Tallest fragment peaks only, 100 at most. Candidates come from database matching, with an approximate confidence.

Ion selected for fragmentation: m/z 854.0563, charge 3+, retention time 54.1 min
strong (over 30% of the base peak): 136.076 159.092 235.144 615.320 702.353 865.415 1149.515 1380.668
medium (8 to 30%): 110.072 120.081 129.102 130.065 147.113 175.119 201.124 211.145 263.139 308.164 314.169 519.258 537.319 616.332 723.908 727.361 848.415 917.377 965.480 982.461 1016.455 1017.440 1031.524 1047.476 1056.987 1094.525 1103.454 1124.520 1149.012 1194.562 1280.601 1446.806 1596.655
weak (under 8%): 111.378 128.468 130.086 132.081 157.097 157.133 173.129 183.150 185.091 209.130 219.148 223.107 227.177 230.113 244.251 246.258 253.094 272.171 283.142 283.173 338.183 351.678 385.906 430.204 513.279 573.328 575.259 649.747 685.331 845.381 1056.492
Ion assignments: 110.072 = Imm-H, 136.076 = Imm-Y, 157.097 = internal SP-CO, 159.092 = Imm-W, 175.119 = y1, 185.091 = internal SP, 235.144 = a2, 253.094 = internal DH, 263.139 = b2, 308.164 = y5^2, 351.678 = y6^2, 615.320 = y5, 685.331 = y6-NH3, 702.353 = y6, 865.415 = y7, 1149.012 = y18^2, 1149.515 = y18^2 13C
Sequence: YVWDYTDHVWTEVYSPSQQR picked at isotope +1 [0.90]
PTMs: none
Share of listed intensity explained: 55%
Protein match: Peptide-N(4)-(N-acetyl-beta-glucosaminyl)asparagine amidase (NGLY1, Q96IV0)
Protein positions: 329-348
Neutral mass: 2559.147 Da (M+1 peak)
Residues the ladder does not order: Y1-V2, W3-V13, P16-Q19

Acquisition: Taxon: Homo sapiens. Peptides were produced with trypsin as the protease. MS/MS fragmentation: HCD.